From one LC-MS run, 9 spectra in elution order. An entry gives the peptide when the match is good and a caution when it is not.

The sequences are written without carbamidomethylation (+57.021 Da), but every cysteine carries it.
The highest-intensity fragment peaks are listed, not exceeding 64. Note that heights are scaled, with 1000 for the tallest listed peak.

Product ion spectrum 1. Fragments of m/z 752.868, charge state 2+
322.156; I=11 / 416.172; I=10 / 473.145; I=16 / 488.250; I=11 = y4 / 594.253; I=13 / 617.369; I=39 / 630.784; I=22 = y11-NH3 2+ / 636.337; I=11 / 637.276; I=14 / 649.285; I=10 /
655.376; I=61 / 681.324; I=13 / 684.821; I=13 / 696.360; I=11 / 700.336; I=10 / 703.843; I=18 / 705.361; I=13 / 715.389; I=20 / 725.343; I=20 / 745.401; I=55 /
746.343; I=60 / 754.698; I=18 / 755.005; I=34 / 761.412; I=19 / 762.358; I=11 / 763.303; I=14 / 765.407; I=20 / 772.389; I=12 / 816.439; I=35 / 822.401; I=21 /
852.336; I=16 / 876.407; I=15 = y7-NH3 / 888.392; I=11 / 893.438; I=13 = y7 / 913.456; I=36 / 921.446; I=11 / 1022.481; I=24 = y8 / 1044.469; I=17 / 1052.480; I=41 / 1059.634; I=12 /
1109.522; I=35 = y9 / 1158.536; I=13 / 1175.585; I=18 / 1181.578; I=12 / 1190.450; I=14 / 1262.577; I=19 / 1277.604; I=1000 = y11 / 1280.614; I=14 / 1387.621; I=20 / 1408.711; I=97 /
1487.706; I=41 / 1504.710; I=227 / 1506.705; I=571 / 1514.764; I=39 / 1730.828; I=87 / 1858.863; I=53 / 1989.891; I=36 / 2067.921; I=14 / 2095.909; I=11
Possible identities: {"VQPASEEYLQNAR": "60%"}
Neutral mass: 1503.721 Da

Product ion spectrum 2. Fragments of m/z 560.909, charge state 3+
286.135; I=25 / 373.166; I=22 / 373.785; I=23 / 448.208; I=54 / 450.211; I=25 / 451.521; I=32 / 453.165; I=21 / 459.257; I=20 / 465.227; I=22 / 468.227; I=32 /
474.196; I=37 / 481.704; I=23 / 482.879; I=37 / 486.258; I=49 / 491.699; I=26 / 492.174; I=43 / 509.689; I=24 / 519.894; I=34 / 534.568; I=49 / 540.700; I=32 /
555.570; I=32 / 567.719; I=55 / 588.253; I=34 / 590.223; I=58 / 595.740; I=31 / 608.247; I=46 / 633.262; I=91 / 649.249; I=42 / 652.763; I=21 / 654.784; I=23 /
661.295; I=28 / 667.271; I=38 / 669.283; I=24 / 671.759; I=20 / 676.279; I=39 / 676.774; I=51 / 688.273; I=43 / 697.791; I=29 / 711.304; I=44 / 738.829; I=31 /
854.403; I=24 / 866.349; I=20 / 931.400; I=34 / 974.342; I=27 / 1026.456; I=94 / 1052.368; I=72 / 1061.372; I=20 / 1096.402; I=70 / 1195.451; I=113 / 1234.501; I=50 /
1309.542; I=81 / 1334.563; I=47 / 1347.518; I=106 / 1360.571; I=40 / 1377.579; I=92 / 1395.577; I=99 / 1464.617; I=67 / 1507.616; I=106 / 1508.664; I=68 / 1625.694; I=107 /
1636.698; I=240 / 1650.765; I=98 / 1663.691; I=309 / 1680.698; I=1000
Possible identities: no confident match
Neutral mass: 1679.705 Da

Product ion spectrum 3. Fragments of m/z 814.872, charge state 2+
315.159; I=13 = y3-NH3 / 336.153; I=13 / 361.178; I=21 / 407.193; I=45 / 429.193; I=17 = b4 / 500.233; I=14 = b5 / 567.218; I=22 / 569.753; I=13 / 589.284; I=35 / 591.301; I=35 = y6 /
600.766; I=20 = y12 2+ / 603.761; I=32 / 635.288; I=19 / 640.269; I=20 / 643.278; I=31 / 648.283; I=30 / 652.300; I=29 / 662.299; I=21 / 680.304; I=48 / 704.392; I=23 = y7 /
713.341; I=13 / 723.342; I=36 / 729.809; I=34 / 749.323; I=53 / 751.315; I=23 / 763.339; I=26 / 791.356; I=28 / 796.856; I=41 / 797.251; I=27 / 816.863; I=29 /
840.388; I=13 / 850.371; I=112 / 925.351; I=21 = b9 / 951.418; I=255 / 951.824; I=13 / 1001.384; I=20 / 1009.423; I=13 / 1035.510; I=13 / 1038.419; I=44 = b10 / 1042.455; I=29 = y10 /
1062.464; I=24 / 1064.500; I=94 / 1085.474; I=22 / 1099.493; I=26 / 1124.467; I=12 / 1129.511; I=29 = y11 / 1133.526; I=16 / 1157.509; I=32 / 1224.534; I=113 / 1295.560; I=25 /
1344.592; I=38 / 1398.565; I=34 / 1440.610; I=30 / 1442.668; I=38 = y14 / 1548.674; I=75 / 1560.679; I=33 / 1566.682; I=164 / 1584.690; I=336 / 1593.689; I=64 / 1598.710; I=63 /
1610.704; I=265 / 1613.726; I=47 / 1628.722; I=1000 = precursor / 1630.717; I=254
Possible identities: {"ADLEASANELSTAQGK + an aluminium ion in place of three protons (+23.958 Da) (site open)": "40%"}
Neutral mass: 1627.729 Da

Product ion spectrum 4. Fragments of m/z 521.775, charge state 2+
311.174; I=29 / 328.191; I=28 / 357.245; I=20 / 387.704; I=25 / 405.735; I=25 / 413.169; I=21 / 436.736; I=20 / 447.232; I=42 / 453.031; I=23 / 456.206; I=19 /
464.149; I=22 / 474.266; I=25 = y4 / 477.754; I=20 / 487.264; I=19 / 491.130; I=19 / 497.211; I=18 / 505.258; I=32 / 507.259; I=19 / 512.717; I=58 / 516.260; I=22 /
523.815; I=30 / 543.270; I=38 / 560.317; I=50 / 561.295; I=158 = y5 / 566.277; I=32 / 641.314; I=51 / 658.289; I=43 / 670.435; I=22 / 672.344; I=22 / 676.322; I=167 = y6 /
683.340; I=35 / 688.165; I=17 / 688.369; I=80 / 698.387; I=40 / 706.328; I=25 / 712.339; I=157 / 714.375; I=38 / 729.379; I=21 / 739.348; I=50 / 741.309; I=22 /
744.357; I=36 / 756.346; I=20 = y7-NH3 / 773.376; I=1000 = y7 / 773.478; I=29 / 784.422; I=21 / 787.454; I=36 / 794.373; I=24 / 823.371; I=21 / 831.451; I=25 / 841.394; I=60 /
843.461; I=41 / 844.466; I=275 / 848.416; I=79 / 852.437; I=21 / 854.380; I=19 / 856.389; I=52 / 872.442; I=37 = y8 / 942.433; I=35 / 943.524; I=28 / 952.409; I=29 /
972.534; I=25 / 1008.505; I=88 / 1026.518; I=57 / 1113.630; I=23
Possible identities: {"GLVPDSGIER": "99%"}
Modifications: none
Formula: C44H75N13O16
Protein: MGS-like domain-containing protein (PDIGIT_LOCUS3977, A0A9W4U7X1)
Neutral mass: 1041.535 Da

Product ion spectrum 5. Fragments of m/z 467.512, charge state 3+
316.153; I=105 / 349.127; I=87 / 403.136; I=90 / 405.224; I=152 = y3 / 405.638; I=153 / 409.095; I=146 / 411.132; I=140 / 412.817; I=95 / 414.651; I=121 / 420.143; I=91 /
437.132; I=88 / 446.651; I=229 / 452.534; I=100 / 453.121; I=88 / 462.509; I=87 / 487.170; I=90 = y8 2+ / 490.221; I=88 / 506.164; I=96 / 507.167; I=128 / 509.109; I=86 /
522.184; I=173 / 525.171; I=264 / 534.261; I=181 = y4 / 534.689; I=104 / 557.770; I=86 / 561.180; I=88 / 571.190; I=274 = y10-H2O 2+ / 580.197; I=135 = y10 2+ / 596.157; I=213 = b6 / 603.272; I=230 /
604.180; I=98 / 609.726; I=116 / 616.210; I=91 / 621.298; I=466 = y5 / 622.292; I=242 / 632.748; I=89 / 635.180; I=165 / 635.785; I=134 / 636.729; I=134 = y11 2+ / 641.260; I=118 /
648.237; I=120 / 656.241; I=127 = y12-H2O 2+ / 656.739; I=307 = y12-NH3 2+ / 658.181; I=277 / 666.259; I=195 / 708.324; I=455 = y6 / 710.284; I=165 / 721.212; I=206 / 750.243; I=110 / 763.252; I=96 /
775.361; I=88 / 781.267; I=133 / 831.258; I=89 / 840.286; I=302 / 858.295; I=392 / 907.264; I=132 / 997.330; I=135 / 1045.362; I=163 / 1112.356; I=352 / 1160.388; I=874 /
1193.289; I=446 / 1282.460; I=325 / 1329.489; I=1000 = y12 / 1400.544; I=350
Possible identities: {"AGLDADPSSEVMR plus an iron(III) ion in place of three protons (+52.911 Da), site not determined": "90%"}
Protein: STI1 domain-containing protein (PDIGIT_LOCUS1198, A0A9W4XDS8)
Neutral mass: 1399.514 Da

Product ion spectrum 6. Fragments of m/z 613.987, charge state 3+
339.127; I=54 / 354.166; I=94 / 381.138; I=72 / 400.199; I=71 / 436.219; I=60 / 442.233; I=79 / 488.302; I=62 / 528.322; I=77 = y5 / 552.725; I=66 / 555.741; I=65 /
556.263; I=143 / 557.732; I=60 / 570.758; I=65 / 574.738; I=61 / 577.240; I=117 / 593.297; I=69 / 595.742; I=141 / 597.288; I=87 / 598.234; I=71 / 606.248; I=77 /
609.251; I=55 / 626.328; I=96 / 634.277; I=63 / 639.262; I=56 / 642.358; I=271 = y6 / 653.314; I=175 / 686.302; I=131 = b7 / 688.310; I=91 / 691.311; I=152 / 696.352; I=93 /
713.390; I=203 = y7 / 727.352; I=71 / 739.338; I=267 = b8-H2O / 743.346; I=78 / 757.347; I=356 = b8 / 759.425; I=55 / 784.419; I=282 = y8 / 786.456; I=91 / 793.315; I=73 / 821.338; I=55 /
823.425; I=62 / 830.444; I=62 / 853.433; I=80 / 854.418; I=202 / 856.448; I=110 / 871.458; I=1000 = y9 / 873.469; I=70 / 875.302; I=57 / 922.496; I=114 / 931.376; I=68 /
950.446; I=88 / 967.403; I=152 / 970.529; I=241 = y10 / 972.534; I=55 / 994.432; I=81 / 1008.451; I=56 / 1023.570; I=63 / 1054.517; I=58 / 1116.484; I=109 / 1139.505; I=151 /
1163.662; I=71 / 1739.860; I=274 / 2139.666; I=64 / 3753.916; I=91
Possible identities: {"AAQQASEAIVSAANPNAVK": "90%"}
Modifications: none
Formula: C77H130N24O28
Protein: Elongation factor 3 (PDIGIT_LOCUS7130, A0A9W4UFS0)
Neutral mass: 1838.939 Da

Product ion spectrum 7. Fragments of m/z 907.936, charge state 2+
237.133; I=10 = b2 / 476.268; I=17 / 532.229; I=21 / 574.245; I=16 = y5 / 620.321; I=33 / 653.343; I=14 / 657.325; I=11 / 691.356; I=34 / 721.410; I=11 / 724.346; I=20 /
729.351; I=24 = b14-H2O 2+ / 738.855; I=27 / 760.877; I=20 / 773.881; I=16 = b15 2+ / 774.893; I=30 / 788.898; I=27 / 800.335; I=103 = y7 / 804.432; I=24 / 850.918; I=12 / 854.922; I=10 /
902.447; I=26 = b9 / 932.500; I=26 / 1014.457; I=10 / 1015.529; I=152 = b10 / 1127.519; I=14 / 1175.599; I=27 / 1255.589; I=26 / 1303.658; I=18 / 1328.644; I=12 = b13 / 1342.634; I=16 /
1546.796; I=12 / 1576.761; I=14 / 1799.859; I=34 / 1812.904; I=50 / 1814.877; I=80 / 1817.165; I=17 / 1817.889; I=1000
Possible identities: {"VHPASPNQALPESFASY": "90%"}
Modifications: none
Formula: C82H119N21O26
Protein: Uncharacterized protein (PDIGIT_LOCUS11497, A0A9W4UN59)
Neutral mass: 1813.857 Da

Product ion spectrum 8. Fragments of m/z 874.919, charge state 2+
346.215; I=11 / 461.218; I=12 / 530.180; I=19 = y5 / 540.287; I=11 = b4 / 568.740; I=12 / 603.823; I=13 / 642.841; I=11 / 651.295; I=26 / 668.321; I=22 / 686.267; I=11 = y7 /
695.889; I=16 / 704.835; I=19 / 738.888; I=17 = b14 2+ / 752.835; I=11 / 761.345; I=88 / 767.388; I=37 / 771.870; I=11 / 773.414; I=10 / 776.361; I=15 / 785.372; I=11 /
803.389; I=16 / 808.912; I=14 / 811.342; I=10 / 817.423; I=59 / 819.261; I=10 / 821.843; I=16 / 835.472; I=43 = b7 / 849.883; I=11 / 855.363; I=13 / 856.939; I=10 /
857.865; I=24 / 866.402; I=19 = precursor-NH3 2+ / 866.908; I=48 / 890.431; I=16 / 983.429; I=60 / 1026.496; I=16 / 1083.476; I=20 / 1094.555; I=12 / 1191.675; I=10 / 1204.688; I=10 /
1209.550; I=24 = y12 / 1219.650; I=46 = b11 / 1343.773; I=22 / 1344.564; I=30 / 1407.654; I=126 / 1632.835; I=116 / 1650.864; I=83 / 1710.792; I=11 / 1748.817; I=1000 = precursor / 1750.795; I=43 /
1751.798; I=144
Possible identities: {"WKPQPVVNNGVGLSS[Phospho]S": "40%", "WKPQPVVNNGVGLSSS[Phospho]": "20%", "WKPQPVVNNGVGLS[Phospho]SS": "15%"}
Neutral mass: 1747.823 Da

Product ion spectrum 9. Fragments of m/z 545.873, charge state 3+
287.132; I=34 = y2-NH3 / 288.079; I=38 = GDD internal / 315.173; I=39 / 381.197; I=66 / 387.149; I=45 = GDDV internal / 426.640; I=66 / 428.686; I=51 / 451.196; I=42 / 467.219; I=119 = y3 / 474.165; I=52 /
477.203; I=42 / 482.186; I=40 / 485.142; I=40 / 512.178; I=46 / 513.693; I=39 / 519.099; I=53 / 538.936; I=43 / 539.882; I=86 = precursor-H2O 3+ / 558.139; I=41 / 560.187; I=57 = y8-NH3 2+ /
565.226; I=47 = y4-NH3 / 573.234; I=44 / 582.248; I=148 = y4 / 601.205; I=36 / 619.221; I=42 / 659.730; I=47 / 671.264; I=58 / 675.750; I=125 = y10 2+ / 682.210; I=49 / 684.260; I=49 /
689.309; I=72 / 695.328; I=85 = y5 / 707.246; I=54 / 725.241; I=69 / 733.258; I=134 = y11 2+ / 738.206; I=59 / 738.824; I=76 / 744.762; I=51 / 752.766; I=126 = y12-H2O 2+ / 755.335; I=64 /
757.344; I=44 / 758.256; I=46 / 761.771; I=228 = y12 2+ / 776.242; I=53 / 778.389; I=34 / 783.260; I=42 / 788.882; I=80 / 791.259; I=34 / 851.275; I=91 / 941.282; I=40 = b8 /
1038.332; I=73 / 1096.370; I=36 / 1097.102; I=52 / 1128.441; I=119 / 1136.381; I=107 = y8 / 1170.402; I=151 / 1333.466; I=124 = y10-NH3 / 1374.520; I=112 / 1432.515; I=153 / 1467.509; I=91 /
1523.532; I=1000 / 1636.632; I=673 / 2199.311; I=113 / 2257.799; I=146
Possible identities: {"LGDDVVECLDYER with an iron(III) ion in place of three protons (+52.911 Da); the site is not settled": "90%"}
Protein: argininosuccinate lyase (PDIGIT_LOCUS1468, A0A9W4U2X5)
Neutral mass: 1634.597 Da

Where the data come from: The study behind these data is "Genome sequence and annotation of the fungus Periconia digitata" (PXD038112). Sample species: Periconia digitata. Sample conditions: strain: Y3 (CNCM I-4278); material: mycelium. Enzymatic digestion was performed using trypsin. The instrument used was timsTOF Pro.